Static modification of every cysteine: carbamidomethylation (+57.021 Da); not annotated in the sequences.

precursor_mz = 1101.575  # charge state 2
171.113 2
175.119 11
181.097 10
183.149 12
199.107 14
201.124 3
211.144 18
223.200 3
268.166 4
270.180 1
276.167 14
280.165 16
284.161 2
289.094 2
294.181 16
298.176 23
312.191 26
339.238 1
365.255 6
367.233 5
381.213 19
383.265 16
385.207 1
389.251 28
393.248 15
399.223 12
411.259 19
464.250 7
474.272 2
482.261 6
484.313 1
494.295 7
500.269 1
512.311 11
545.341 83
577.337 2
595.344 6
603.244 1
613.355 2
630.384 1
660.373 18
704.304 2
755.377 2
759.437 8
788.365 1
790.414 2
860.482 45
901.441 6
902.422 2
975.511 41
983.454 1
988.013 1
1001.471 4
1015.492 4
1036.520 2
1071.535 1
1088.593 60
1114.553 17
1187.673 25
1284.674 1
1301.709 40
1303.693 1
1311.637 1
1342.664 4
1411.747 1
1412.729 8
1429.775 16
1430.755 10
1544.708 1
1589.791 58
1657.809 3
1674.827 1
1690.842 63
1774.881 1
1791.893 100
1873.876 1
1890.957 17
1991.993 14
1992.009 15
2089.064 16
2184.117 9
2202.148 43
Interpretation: IPTVTTCQNVLDTVDGVITR 99%
Mods: only the fixed ones | Matched intensity: 90% | Backbone bonds with an ion: 18 of 19 | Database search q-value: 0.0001 | Protein match: Putative [LysW]-lysine/[LysW]-ornithine hydrolase (lysK, A0A060HLK9) | Protein positions: 240-259
Peaks accounted for: 175.119 y1, 276.167 y2, 389.251 y3, 545.341 y5, 660.373 y6, 759.437 y7, 860.482 y8, 975.511 y9, 1088.593 y10, 1187.673 y11, 1301.709 y12, 1429.775 y13, 1589.791 y14, 1690.842 y15, 1791.893 y16, 1890.957 y17, 1992.009 y18, 2089.064 y19, 211.144 b2, 312.191 b3, 411.259 b4, 512.311 b5, 613.355 b6, 901.441 b8, 1015.492 b9, 1114.553 b10, 1342.664 b12, 1657.809 b15, 1284.674 y12-NH3, 1411.747 y13-H2O, 1412.729 y13-NH3, 1774.881 y16-NH3, 1036.520 y19-NH3++, 294.181 b3-H2O, 393.248 b4-H2O, 494.295 b5-H2O, 595.344 b6-H2O, 755.377 b7-H2O, 183.149 a2, 383.265 a4, 484.313 a5, 2202.148 prec, 171.113 int. PT-CO, 181.097 int. PT-H2O, 199.107 int. PT, 201.124 int. TV, 270.180 int. GVI, 280.165 int. PTV-H2O, 289.094 int. CQ, 298.176 int. PTV, 385.207 int. DGVI, 399.223 int. PTVT, 500.269 int. PTVTT

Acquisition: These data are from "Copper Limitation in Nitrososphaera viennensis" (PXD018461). The biological material was derived from Nitrososphaera viennensis EN76. Sample conditions: strain: EN76; material: cells; treatment: copper limitation (TETA chelator); time: 13 days; extract: TRIzol protein extract. The digestion used trypsin. Recorded on Q Exactive Plus. Charge deconvolution was applied to those fragments whose charge was readable.